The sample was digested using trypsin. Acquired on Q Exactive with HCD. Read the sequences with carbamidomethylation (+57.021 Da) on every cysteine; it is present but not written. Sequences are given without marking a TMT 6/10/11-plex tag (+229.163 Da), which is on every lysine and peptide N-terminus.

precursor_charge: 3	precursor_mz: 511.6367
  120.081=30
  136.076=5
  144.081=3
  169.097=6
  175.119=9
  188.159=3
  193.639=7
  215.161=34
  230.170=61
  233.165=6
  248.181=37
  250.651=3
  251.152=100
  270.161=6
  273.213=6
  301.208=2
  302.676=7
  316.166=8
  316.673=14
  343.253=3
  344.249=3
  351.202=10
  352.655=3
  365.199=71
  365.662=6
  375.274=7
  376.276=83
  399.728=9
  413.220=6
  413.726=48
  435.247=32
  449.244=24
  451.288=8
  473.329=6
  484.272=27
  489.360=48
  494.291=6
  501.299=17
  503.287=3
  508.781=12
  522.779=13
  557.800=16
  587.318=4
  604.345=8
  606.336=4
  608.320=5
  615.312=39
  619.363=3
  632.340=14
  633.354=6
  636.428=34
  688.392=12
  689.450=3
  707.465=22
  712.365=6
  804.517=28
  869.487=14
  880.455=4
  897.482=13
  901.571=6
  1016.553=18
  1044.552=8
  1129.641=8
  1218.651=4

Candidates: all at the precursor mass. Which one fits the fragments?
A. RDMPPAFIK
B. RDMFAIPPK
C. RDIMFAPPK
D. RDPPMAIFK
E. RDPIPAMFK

A

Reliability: 99%
Peak assignments:
* 251.15 = b2^2+
* 376.28 = y1
* 365.20 = b4^2+
* 230.17 = cleaved tag
* 413.73 = b5^2+
* 489.36 = y2
* 615.31 = b3-NH3
* 636.43 = y3
* 120.08 = F immonium
* 804.52 = y5
* 484.27 = b2-NH3
* 449.24 = b6^2+
* 707.47 = y4
* 1016.55 = a7
* 501.30 = b2
* 316.67 = b3^2+
* 632.34 = b3
* 869.49 = a6
* 522.78 = b7^2+
* 897.48 = b6
* 451.29 = y6^2+
* 604.35 = a3
* 1044.55 = b7
* 316.17 = int(PAF)
* 193.64 = b1^2+
* 413.22 = int(PPAF)
* 901.57 = y6
* 712.37 = b4-NH3
* 169.10 = int(PA)
* 880.46 = b6-NH3